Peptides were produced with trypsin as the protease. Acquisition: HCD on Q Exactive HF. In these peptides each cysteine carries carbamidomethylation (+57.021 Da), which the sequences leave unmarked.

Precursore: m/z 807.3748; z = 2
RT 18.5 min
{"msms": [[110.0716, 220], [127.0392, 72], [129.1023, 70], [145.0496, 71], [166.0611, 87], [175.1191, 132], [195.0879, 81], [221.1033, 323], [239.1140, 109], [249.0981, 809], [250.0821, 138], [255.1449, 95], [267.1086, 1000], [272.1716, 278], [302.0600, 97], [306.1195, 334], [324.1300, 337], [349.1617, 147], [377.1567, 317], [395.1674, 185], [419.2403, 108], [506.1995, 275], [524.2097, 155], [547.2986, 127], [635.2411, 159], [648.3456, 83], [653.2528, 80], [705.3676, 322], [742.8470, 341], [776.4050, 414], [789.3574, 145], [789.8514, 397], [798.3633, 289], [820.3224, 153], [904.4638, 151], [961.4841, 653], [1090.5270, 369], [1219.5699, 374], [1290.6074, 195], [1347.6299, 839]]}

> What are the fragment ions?
175.1191	y1 +R
272.1716	y2 +P
419.2403	y3 +F
547.2986	y5 +GA
648.3456	y6 +T
705.3676	y7 +G
776.4050	y8 +A
904.4638	y9 +Q
961.4841	y10 +G
1090.5270	y11 +E
1219.5699	y12 +Q(deam)
1290.6074	y13 +A
1347.6299	y14 +G
742.8470	y15++ +H
267.1086	b2 +EH
324.1300	b3 +G
395.1674	b4 +A
524.2097	b5 +Q(deam)
653.2528	b6 +E
255.1449	y2-NH3
249.0981	b2-H2O
306.1195	b3-H2O
377.1567	b4-H2O
506.1995	b5-H2O
635.2411	b6-H2O
820.3224	b8-H2O
239.1140	a2
798.3633	prec-H2O++
195.0879	internal HG
110.0716	immonium H

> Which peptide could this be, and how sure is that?
- EHGAQ(deam)EGQAGTGAFPR | very high

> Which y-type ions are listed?
y1, y2, y3, y5, y6, y7, y8, y9, y10, y11, y12, y13, y14 and y15.

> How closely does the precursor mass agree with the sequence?
The expected m/z is 807.3688, making the error +7.5 ppm.